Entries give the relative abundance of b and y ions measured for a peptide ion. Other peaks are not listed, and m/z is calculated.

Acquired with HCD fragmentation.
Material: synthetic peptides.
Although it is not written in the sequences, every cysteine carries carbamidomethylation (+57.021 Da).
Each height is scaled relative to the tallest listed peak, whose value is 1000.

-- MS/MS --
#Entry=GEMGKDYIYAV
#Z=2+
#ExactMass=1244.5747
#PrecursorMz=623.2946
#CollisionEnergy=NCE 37
#m/z|rel_int|ion
118.086|1000|y(1)
187.071|330|b(2)
189.123|980|y(2)
318.112|120|b(3)
375.133|90|b(4)
503.228|220|b(5)
618.255|420|b(6)
781.319|930|b(7)
894.403|710|b(8)
1057.466|100|b(9)

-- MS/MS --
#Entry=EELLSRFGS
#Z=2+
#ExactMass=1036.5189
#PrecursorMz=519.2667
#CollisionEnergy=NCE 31
#m/z|rel_int|ion
106.050|42|y(1)
259.092|302|b(2)
310.140|31|y(3)
333.682|31|y(6)^2
372.177|73|b(3)
390.224|31|y(7)^2
466.241|125|y(4)
553.273|1000|y(5)
666.357|729|y(6)
728.394|31|b(6)
779.441|406|y(7)

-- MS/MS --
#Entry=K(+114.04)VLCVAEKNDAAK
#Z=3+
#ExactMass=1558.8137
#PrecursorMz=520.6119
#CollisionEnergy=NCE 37
#m/z|rel_int|ion
147.113|960|y(1)
218.150|340|y(2)
289.187|430|y(3)
342.214|160|b(2)
404.214|190|y(4)
423.719|120|y(8)^2
455.298|220|b(3)
473.254|130|y(9)^2
518.257|500|y(5)
553.269|500|y(10)^2
609.811|740|y(11)^2
615.328|200|b(4)
646.352|650|y(6)
659.345|430|y(12)^2
714.397|100|b(5)
775.394|490|y(7)
846.432|1000|y(8)
945.500|470|y(9)
1105.531|220|y(10)
1218.615|130|y(11)

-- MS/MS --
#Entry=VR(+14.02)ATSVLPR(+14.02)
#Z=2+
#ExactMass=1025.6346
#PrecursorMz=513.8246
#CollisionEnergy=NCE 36
#m/z|rel_int|ion
189.135|520|y(1)
270.192|70|b(2)
286.187|200|y(2)
341.230|20|b(3)
399.271|110|y(3)
464.290|60|y(8)^2
529.309|150|b(5)
585.372|230|y(5)
628.378|510|b(6)
686.420|400|y(6)
741.462|820|b(7)
757.457|1000|y(7)
838.515|80|b(8)

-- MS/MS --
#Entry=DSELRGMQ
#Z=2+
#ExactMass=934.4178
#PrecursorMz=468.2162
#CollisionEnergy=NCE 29
#m/z|rel_int|ion
147.076|1000|y(1)
203.066|290|b(2)
278.117|40|y(2)
332.109|100|b(3)
335.138|30|y(3)
367.187|30|y(6)^2
395.182|20|b(7)^2
410.703|70|y(7)^2
445.193|10|b(4)
491.239|360|y(4)
601.294|140|b(5)
604.324|820|y(5)
658.315|90|b(6)
733.366|690|y(6)
789.356|390|b(7)
820.398|30|y(7)

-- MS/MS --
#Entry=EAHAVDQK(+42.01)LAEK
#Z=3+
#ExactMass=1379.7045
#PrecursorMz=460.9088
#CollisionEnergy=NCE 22
#m/z|rel_int|ion
147.113|160|y(1)
201.087|30|b(2)
230.642|70|y(4)^2
276.155|140|y(2)
312.143|20|b(6)^2
315.695|80|y(5)^2
338.146|30|b(3)
347.193|530|y(3)
376.172|20|b(7)^2
379.724|100|y(6)^2
409.183|60|b(4)
437.237|70|y(7)^2
460.277|1000|y(4)
461.225|360|b(8)^2
508.251|90|b(5)
517.767|60|b(9)^2
553.285|30|b(10)^2
590.820|20|y(10)^2
617.807|20|b(11)^2
623.278|160|b(6)
626.338|10|y(11)^2
630.382|380|y(5)
751.337|170|b(7)
758.441|40|y(6)
873.468|30|y(7)
921.442|100|b(8)

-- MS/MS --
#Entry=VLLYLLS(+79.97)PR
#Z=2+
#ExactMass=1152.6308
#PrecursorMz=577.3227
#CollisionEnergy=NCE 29
#m/z|rel_int|ion
175.119|60|y(1)
213.160|1000|b(2)
272.172|560|y(2)
326.244|270|b(3)
439.170|200|y(3)
471.246|40|y(7)^2
489.307|120|b(4)
527.788|190|y(8)^2
552.254|250|y(4)
665.338|470|y(5)
828.402|680|y(6)
941.486|620|y(7)
1054.570|90|y(8)

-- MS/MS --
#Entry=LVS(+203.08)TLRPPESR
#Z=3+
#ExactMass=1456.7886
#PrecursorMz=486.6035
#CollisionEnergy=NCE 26
#m/z|rel_int|ion
175.119|20|y(1)
213.160|130|b(2)
262.151|240|y(2)
427.746|20|y(7)^2
478.270|30|y(8)^2
585.299|50|y(5)
623.325|1000|y(9)^2
672.859|90|y(10)^2

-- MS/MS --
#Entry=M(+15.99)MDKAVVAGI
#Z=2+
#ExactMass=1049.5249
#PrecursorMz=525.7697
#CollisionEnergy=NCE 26
#m/z|rel_int|ion
132.102|490|y(1)
189.123|1000|y(2)
260.160|420|y(3)
279.083|70|b(2)
346.659|50|b(6)^2
359.229|80|y(4)
394.110|40|b(3)
396.193|90|b(7)^2
431.712|110|b(8)^2
460.222|130|b(9)^2
522.205|30|b(4)
593.242|120|b(5)
692.311|540|b(6)
772.456|160|y(8)
791.379|850|b(7)
862.416|700|b(8)
903.497|50|y(9)
919.438|500|b(9)

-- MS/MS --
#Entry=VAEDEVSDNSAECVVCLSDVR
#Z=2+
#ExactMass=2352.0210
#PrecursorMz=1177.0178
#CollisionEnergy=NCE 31
#m/z|rel_int|ion
171.113|170|b(2)
175.119|180|y(1)
274.187|930|y(2)
300.155|140|b(3)
389.214|130|y(3)
415.182|200|b(4)
476.246|310|y(4)
544.225|320|b(5)
589.330|230|y(5)
643.293|130|b(6)
749.361|1000|y(6)
848.429|650|y(7)
947.498|240|y(8)
1107.529|490|y(9)
1236.571|440|y(10)
1307.608|380|y(11)
1394.640|390|y(12)
1508.683|340|y(13)
1623.710|280|y(14)
1710.742|840|y(15)
1809.811|160|y(16)